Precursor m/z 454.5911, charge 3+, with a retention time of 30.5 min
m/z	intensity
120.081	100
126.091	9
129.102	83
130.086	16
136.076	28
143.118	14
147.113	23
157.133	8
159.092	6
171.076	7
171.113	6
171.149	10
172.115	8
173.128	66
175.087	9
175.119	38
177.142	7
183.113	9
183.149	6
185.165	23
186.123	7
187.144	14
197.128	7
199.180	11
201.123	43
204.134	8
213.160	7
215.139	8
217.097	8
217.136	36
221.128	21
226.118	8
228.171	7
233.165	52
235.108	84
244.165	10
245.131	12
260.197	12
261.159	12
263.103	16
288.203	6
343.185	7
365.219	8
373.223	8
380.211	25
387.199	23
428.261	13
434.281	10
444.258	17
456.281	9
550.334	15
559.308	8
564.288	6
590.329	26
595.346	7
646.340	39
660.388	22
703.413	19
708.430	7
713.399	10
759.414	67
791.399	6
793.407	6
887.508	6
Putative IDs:
* DFIVKPFKPDR (confidence 0.99)
Modified residues: none
Precursor mass error: +0.8 ppm
Explained intensity: 33%
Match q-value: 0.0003
Observed mass: 1360.751 Da
Marked peaks:
Imm-F	120.081
y1	175.119
a2	235.108
b2	263.103
int(KPF)	373.223
y6(2+)	380.211
y3	387.199
y7(2+)	444.258
y9(2+)	550.334
y6	759.414
y7	887.508

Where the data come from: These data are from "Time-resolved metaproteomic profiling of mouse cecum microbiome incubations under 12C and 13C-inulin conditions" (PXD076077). Enzyme used for proteolysis: trypsin. Mass spectrometer: Orbitrap Fusion. Fragmentation method: HCD.